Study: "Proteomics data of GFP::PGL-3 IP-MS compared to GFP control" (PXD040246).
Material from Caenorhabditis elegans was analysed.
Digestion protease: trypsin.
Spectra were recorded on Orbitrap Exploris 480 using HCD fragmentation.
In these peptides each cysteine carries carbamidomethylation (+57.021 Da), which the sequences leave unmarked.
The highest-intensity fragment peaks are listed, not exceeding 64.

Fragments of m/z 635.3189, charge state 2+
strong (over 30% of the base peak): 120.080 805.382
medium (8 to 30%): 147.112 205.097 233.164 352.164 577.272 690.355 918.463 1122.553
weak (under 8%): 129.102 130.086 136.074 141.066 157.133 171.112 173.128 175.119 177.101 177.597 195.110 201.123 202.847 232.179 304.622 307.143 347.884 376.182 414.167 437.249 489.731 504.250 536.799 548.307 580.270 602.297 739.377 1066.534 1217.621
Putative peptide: FGFIDIGCNVK (0.99)
Precursor error: +0.7 ppm; Cleavages seen: 7 of 10; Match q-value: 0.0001; Protein match: DEP domain-containing protein (depd-5, A0ACB1G5X2); Location: 1578-1588; Protein's organism: Caenorhabditis elegans; Precursor neutral mass: 1268.623 Da
Interpreted peaks: y1 +K 147.112, y5 577.272, y6 +I 690.355, y7 +D 805.382, y8 +I 918.463, y10 +GF 1122.553, b2 +FG 205.097, b3 +F 352.164, b5 +ID 580.270, y1-H2O 129.102, y1-NH3 130.086, a2 177.101, internal-IG 171.112, internal-FID 376.182, immonium F 120.080